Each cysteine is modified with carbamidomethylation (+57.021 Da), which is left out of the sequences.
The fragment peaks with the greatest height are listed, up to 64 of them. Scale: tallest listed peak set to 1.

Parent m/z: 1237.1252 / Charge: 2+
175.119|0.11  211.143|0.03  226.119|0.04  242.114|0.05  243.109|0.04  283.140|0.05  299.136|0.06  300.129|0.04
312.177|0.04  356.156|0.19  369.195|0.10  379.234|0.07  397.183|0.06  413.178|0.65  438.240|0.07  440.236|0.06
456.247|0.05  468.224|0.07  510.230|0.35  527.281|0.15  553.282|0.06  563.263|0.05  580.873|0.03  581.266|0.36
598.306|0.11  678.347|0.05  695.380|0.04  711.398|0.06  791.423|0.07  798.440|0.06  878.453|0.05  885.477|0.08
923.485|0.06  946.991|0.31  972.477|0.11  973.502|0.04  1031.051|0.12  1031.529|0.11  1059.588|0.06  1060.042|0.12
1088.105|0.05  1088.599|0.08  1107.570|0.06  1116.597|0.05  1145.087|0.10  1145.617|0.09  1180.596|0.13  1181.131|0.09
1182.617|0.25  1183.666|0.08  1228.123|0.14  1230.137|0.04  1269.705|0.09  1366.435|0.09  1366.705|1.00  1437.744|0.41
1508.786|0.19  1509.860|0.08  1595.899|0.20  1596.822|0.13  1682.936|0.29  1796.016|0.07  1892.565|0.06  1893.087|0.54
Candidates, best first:
#1 [Acetyl]-AAGGGGPAPLSSAAPSPLSSSLGTAGHR | 0.99
Formula: C104H169N33O37; Precursor error: +0.1 ppm; Matched intensity: 64%; Bond coverage: 19 of 27; From protein: SH3 domain-containing kinase-binding protein 1 (SH3KBP1, Q96B97); Protein positions: 557-584; Measured neutral mass: 2472.236 Da; Order not fixed by the main ion series: P9-S12, P15-S16, P17-L18, G23-T24
Fragment ions:
  175.119 y1
  312.177 y2
  369.195 y3
  440.236 y4
  598.306 y6
  711.398 y7
  972.477 y10
  1182.617 y12
  1366.705 y14
  1437.744 y15
  1508.786 y16
  946.991 y20^2
  1031.051 y22^2
  1145.087 y26^2
  1180.596 y27^2
  242.114 b3
  299.136 b4
  356.156 b5
  413.178 b6
  510.230 b7
  581.266 b8
  973.502 y21-H2O^2
  1107.570 y25-H2O^2
  563.263 b8-H2O
  1228.123 parent-H2O^2
  211.143 int PL
  226.119 int GPA
  243.109 int AGGG
  283.140 int GGPA
  379.234 int PAPL
  456.247 int PLSSA
  527.281 int PLSSAA

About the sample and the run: The sample was sourced from Homo sapiens. Which fragmentation method? HCD.